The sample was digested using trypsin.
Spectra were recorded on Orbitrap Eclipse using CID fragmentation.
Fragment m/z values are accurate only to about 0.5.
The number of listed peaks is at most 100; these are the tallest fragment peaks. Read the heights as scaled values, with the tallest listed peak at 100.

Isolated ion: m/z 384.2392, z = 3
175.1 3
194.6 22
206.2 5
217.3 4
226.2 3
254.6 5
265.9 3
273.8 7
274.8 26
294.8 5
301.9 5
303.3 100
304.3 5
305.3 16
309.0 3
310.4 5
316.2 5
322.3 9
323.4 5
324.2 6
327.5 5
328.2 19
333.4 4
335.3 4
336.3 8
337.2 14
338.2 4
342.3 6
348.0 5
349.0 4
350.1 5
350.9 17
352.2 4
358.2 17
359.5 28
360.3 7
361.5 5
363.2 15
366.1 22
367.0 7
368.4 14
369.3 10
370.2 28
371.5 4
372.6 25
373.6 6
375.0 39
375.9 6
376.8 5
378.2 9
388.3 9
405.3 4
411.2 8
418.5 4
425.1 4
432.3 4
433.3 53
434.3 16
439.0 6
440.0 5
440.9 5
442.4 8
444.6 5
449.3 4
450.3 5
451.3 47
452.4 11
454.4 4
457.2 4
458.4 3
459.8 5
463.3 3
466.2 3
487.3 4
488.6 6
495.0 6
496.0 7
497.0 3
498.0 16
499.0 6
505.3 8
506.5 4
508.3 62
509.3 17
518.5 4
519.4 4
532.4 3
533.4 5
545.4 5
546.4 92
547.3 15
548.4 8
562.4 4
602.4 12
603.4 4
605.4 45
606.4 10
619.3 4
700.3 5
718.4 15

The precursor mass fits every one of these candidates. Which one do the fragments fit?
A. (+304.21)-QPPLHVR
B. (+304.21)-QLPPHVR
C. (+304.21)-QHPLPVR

The answer is (+304.21)-QLPPHVR, option B. Ion matches (b and y): 9 for A, 14 for B and 8 for C.

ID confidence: 99%
Fragment annotation: 175.1 -> y1, 303.3 -> y5 2+, 405.3 -> a1, 411.2 -> y3, 433.3 -> b1, 434.3 -> b1 isotope, 508.3 -> y4, 509.3 -> y4 isotope, 546.4 -> b2, 547.3 -> b2 isotope, 605.4 -> y5, 606.4 -> y5 isotope, 718.4 -> y6